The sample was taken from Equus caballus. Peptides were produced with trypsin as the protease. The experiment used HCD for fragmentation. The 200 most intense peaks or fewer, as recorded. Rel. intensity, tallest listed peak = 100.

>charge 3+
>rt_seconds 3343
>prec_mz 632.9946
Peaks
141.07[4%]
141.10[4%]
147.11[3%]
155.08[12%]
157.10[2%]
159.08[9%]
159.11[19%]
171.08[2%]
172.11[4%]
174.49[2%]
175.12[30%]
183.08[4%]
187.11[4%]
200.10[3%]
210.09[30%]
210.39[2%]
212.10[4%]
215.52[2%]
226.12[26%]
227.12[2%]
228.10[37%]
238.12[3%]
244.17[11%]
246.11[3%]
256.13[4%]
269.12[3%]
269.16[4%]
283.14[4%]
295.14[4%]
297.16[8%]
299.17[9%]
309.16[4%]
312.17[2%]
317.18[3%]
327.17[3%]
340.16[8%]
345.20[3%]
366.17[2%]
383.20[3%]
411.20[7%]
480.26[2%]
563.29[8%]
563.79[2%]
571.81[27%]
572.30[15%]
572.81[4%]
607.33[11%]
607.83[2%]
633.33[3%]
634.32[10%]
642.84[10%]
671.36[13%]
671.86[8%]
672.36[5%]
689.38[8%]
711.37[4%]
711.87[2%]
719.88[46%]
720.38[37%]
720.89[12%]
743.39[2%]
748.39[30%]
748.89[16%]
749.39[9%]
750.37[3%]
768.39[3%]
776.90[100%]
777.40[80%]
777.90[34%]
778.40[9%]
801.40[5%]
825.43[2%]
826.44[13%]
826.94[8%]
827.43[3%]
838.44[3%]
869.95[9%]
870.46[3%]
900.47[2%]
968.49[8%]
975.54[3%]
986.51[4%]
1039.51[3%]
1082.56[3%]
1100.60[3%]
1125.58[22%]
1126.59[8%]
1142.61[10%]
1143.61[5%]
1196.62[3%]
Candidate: ASSVGGPGAAPQVEWTARR
Probability correct: 99%
Alternative assignments: none
Monoisotopic mass: 1895.9602 Da
Precursor mass error: +0.9 ppm
Bonds covered: 11 of 18
Source protein: Myosin heavy chain 14 (MYH14, A0A9L0STC4)
Location: 114-132
Species: Equus caballus
Precursor neutral mass: 1895.962 Da
Peaks accounted for: 776.90 y15 2+ | 777.40 y15 2+ isotope | 719.88 y13 2+ | 228.10 b3-H2O | 720.38 y13 2+ isotope | 777.90 y15 2+ 2nd isotope | 748.39 y14 2+ | 175.12 y1 | 571.81 y9 2+ | 226.12 PQ internal | 1125.58 y9-NH3 | 159.11 SV-CO internal | 748.89 y14 2+ isotope | 826.44 y16 2+ | 671.36 y12 2+ | 720.89 y13 2+ 2nd isotope | 155.08 GP internal | 607.33 y10 2+ | 1142.61 y9 | 642.84 y11 2+ | 778.40 y15 2+ 3rd isotope | 159.08 b2 | 749.39 y14 2+ 2nd isotope | 869.95 y17 2+ | 689.38 y5 | 671.86 y12 2+ isotope | 826.94 y16 2+ isotope | 563.29 y9-NH3 2+ | 1126.59 y9-NH3 isotope | 297.16 APQ internal | 672.36 y12 2+ 2nd isotope | 1143.61 y9 isotope | 801.40 y6-NH3 | 187.11 SV internal | 212.10 GGP internal | 283.14 GPGA internal | 711.37 y13-NH3 2+ | 141.07 b2-H2O | 327.17 b4-H2O | 827.43 y16 2+ 2nd isotope | 1196.62 y10-NH3 | 246.11 b3 | 200.10 GAA internal | 345.20 y5 2+ | 269.12 GGPG internal | 768.39 y15-NH3 2+ | 711.87 y13-NH3 2+ isotope | 900.47 y7-NH3 | 563.79 y9-NH3 2+ isotope | 227.12 PQ internal isotope | 607.83 y10 2+ isotope | 157.10 VG internal